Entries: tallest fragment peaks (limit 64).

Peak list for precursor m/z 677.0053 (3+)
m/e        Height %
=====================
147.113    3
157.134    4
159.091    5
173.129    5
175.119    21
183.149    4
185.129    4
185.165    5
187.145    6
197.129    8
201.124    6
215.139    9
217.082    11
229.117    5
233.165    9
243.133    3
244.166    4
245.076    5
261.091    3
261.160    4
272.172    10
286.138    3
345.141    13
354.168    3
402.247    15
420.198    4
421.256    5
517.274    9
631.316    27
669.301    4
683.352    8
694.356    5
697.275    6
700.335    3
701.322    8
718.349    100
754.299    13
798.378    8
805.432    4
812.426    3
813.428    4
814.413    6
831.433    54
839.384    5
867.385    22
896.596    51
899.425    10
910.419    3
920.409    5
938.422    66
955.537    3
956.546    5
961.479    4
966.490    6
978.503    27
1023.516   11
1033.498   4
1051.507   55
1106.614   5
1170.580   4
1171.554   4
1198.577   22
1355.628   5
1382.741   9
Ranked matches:
  DETVDHGLALFLSNDNLR 99%
Elemental formula: C87H137N25O31 | Precursor mass error: +1.4 ppm | Intensity explained: 70% | Bonds covered: 12 of 17 | Protein: Aspartate-semialdehyde dehydrogenase (asd2, A0ABY3Z7M0) | Protein's organism: Streptomyces rimosus
Assignments: 175.119 -> y(1); 402.247 -> y(3); 517.274 -> y(4); 631.316 -> y(5); 718.349 -> y(6); 831.433 -> y(7); 978.503 -> y(8); 245.076 -> b(2); 697.275 -> b(6); 754.299 -> b(7); 867.385 -> b(8); 938.422 -> b(9); 1051.507 -> b(10); 1198.577 -> b(11); 700.335 -> y(6)-H2O; 701.322 -> y(6)-NH3; 813.428 -> y(7)-H2O; 814.413 -> y(7)-NH3; 961.479 -> y(8)-NH3; 920.409 -> b(9)-H2O; 1033.498 -> b(10)-H2O; 217.082 -> a(2); 1023.516 -> a(10); 1170.580 -> a(11); 157.134 -> LA-CO internal; 173.129 -> TV-CO internal; 185.129 -> LA internal; 201.124 -> TV internal; 233.165 -> LF-CO internal; 261.160 -> LF internal

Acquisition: Source species: Streptomyces rimosus subsp. rimosus. Sample details: material: cells. enzyme=trypsin. The mass spectrometer was Q Exactive HF. The software merged each recognised isotope cluster into one peak at charge 1.